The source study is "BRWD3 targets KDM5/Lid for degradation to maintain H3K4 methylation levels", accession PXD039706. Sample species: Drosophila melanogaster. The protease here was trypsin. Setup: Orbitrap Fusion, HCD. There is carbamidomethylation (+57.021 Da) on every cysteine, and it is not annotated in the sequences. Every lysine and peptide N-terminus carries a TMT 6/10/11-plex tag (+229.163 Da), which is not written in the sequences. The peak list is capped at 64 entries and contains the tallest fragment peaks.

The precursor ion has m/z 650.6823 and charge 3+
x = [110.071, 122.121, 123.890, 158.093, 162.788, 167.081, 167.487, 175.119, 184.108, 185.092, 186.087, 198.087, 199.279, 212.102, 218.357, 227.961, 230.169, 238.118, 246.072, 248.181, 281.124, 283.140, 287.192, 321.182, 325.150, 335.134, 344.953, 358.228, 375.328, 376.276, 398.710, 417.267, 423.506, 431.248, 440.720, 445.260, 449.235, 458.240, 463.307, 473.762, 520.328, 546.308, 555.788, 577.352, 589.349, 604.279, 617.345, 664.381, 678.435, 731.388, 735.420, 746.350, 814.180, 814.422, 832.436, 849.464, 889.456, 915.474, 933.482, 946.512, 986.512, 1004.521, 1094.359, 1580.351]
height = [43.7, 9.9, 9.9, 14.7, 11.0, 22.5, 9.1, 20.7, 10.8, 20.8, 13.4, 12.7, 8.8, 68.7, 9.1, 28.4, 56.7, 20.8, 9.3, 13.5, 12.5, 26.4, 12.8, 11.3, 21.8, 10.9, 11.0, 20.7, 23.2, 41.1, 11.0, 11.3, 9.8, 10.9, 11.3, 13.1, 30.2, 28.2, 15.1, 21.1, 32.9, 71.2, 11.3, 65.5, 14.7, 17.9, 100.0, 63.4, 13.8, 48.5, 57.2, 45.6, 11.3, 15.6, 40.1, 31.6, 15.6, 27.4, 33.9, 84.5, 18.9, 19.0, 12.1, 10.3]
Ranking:
1. GASTANTTAPNASGGSK (0.99)
Mods: only the fixed ones
Elemental formula: C74[13C]8H138N22[15N]2O30
Monoisotopic mass: 1949.0220 Da
Mass error: +1.6 ppm
Source protein: Protein suppressor of sable (su(sable), P22293)
Protein positions: 1042-1058
Precursor neutral mass: 1949.025 Da
Residues the ladder does not order: none
Peak identities: y(1) = 376.28, y(2) = 463.31, y(3) = 520.33, y(4) = 577.35, y(5) = 664.38, y(6) = 735.42, y(7) = 849.46, y(8) = 946.51, y(8)++ = 473.76, b(1) = 287.19, b(2) = 358.23, b(3) = 445.26, b(4) = 546.31, b(5) = 617.35, b(6) = 731.39, b(7) = 832.44, b(8) = 933.48, b(9) = 1004.52, b(7)-H2O = 814.42, b(8)-H2O = 915.47, b(9)-H2O = 986.51, a(3) = 417.27, a(5) = 589.35, internal AN-CO = 158.09, internal PN-CO = 184.11, internal AN = 186.09, internal PN = 212.10, internal APN = 283.14, cleaved tag = 230.17